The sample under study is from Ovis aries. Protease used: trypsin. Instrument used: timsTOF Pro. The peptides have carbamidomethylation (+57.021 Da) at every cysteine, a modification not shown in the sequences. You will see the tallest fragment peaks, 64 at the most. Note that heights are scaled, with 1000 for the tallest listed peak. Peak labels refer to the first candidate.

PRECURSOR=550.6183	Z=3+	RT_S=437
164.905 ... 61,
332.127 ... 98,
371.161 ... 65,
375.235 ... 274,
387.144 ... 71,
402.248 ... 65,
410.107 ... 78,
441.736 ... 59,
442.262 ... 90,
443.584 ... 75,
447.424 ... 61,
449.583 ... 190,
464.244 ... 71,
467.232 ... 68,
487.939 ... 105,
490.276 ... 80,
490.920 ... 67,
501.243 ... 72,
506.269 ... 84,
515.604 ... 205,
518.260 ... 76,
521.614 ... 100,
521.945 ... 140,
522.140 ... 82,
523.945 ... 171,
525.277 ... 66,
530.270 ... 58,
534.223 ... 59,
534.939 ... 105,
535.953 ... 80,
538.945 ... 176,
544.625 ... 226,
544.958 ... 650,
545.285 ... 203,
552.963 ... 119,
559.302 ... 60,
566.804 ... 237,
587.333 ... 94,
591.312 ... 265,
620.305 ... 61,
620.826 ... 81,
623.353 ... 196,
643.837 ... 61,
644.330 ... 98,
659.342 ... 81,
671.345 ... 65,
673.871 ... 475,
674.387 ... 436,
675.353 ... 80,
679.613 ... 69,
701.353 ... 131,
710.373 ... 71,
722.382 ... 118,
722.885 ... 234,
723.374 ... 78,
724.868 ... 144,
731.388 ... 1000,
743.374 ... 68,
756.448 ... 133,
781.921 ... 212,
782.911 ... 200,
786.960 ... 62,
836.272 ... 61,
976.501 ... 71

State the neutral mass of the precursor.
1648.833 Da, calculated as (m/z − 1.00728) × 3.

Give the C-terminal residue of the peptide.
Arginine, i.e. R.

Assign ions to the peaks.
375.235 -> y3; 591.312 -> y5; 976.501 -> y8; 566.804 -> y9²⁺; 623.353 -> y10²⁺; 673.871 -> y11²⁺; 449.583 -> y11³⁺; 731.388 -> y12²⁺; 781.921 -> y13²⁺; 530.270 -> b9²⁺; 722.382 -> y12-H2O²⁺; 722.885 -> y12-NH3²⁺; 387.144 -> b4-H2O; 544.625 -> precursor-H2O³⁺

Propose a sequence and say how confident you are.
STDTLRQEKTDTVR (prob. 0.99)